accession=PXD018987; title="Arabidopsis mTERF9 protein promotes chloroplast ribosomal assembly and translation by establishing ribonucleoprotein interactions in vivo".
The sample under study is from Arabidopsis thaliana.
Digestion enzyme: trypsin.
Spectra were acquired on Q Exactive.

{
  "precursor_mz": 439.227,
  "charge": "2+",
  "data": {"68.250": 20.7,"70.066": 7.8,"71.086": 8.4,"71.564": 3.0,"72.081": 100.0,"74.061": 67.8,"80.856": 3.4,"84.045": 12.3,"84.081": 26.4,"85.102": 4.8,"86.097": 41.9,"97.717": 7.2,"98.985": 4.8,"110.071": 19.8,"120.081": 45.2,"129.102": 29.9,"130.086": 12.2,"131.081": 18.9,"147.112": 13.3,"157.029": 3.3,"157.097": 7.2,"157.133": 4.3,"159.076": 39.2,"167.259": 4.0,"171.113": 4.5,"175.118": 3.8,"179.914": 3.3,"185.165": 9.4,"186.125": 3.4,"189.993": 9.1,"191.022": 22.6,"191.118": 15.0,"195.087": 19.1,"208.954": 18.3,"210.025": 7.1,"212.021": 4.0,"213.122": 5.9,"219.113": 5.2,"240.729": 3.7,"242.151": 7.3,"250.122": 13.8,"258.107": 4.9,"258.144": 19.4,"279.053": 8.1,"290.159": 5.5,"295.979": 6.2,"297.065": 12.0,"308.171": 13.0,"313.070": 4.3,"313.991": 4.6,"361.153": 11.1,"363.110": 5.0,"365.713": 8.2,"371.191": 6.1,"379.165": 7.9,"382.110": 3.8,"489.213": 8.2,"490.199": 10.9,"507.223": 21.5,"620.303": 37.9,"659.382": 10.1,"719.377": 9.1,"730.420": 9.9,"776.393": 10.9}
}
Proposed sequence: TGVIQECK - confident
PTMs: none
Chemical formula: C36H64N10O13S
Backbone bonds with an ion: 7 of 7
Measured neutral mass: 876.439 Da
Residues the ladder does not order: none
Explained peaks: imm(V) 72.081 | a1 74.061 | imm(E-H2O) 84.045 | imm(K-NH3) 84.081 | imm(L/I) 86.097 | y1-H2O 129.102 | y1-NH3 130.086 | a2 131.081 | y1 147.112 | internal-GV 157.097 | b2 159.076 | internal-IQ 242.151 | y2 250.122 | internal-QE 258.107 | b3 258.144 | y3-H2O 361.153 | internal-IQE 371.191 | y3 379.165 | y4-H2O 489.213 | y4-NH3 490.199 | y4 507.223 | y5 620.303 | y6 719.377 | y7 776.393